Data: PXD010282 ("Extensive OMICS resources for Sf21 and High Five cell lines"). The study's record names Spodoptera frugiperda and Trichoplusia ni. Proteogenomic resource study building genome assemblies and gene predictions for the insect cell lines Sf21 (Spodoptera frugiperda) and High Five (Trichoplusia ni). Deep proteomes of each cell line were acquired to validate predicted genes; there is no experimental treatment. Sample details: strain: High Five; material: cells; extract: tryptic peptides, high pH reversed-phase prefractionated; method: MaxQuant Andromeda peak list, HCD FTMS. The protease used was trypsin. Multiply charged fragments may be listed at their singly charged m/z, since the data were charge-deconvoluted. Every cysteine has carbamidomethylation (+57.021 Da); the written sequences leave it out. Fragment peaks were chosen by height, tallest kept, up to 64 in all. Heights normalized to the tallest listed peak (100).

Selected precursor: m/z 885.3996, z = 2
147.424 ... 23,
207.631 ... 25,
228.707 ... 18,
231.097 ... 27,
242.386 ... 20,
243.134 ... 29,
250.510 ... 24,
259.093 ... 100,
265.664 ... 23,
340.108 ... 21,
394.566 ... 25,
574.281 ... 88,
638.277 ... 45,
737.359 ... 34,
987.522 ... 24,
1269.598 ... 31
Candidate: EELESMNSLVTENM[+15.9949]K, 0.90
Monoisotopic mass: 1768.7859 Da
Precursor error: -0.7 ppm
Share of listed intensity explained: 63%
Bond coverage: 4 of 14
Source protein: Facilitated trehalose transporter Tret1-like (LOC113496359, A0A7E5VSM6)
Position in protein: 215-229
Species: Trichoplusia ni
Annotated peaks: {"a2": 231.10, "int. EL": 243.13, "b2": 259.09, "y5-CH4SO": 574.28, "y5": 638.28, "y6": 737.36, "y11": 1269.60}